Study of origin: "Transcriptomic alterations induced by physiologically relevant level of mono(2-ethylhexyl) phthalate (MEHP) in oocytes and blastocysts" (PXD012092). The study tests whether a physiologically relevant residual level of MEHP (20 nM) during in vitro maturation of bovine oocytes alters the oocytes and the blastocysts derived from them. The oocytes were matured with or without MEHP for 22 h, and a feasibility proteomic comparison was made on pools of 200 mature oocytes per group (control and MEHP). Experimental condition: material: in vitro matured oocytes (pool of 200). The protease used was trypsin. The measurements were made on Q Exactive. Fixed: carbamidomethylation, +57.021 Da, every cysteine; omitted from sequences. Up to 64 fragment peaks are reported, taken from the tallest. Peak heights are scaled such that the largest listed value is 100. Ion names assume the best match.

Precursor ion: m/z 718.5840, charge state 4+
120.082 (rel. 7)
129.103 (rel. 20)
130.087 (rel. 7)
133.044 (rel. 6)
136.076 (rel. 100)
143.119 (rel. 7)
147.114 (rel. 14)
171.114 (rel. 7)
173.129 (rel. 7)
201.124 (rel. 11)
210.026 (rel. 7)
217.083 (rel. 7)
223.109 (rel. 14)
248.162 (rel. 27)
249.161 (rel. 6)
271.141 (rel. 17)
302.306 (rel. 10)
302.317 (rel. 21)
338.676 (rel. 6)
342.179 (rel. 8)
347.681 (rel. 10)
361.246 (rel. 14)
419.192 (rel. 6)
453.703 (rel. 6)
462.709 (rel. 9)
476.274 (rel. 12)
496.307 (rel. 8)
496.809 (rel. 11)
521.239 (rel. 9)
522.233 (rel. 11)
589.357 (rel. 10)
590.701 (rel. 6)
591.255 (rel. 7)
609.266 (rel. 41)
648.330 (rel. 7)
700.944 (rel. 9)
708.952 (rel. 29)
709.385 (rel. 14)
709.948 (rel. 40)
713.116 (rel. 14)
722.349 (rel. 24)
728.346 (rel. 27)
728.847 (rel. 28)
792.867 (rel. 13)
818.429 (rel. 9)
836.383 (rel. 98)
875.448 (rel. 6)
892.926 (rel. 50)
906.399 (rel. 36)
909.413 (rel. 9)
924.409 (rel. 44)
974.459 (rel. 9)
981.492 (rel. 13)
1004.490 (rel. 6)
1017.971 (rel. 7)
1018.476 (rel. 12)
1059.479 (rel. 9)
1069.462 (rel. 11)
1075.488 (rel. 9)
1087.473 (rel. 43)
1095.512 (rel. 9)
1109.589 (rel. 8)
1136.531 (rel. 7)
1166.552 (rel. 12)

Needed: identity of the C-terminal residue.
Lysine, K.

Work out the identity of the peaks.
147.114: y1, 248.162: y2, 361.246: y3, 476.274: y4, 589.357: y5, 818.429: y7, 981.492: y8, 1109.589: y9, 648.330: y11(2+), 728.346: y12(2+), 792.867: y13(2+), 836.383: y14(2+), 892.926: y15(2+), 974.459: y16(2+), 1017.971: y17(2+), 1075.488: y18(2+), 522.233: b4, 609.266: b5, 722.349: b6, 419.192: b7(2+), 924.409: b8, 462.709: b8(2+), 1087.473: b9, 129.103: y1-H2O, 130.087: y1-NH3, 591.255: b5-H2O, 906.399: b8-H2O, 453.703: b8-H2O(2+), 1069.462: b9-H2O, 1059.479: a9, 173.129: internal SI-CO, 201.124: internal SI, 217.083: internal SE, 521.239: internal KYND, 133.044: imm C(cam), 136.076: imm Y, 728.847: y12(2+) iso1, 1018.476: y17(2+) iso1

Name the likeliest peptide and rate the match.
SRYDSIDSYLSECGEKYNDIDLTK
Reliability: 99%
Could also be: none in contention

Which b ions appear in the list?
b4, b5, b6, b7, b8 and b9.

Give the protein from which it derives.
Glutamate--cysteine ligase (GCLC, A0A3Q1MN33), residues 333 to 356.

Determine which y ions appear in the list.
y1, y2, y3, y4, y5, y7, y8, y9, y11, y12, y13, y14, y15, y16, y17 and y18.

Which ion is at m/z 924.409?
m/z 924.409 is b8: the first 8 residues (SRYDSIDS), charge 1+.